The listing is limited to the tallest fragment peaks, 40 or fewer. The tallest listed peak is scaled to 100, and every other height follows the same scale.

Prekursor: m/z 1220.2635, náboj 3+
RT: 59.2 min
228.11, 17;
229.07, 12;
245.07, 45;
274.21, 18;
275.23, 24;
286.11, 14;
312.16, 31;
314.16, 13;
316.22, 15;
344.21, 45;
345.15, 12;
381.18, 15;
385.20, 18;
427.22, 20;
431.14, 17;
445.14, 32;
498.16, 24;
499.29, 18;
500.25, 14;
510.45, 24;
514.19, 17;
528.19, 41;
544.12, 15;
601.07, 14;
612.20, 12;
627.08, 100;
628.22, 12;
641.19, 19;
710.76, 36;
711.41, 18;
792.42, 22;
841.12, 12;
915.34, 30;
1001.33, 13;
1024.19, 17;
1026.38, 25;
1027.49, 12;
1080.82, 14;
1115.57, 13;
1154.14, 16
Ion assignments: y11++ or b6-H2O at 627.08, y13++ at 710.76, b4 at 445.14, y9 at 1026.38, y2 at 275.23, y7 at 792.42, b4-H2O at 427.22, y19++ at 1024.19, b5 at 544.12, y20++ at 1080.82, b10 at 1115.57, b9 at 1001.33, y9 M+1 at 1027.49
Sequence: ISPM[+15.9949]VTWGINPGMVLPVDSEVPAPESFSAEDDKK
Reliability: fairly confident
Modified residues: oxidation on M4 | Formula: C162H252N38O54S2 | Theoretical neutral mass: 3657.7583 Da | Explained intensity: 39% | Organism: Bacillus subtilis | Precursor neutral mass: 3657.769 Da | Order not shown by the fragments: I1-M4, T6-I9, P11-V14, P16-V21, P22-E25, S26-F27, S28-D32

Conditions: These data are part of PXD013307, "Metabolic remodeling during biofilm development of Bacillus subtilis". Species sampled: Bacillus subtilis subsp. subtilis NCIB 3610 = ATCC 6051 = DSM 10. The sample: strain: NCIB 3610; material: pellicle biofilm cells; time: 28 h. The digestion used trypsin. Precursors were fragmented using HCD. Fragment tolerance: 0.5 m/z.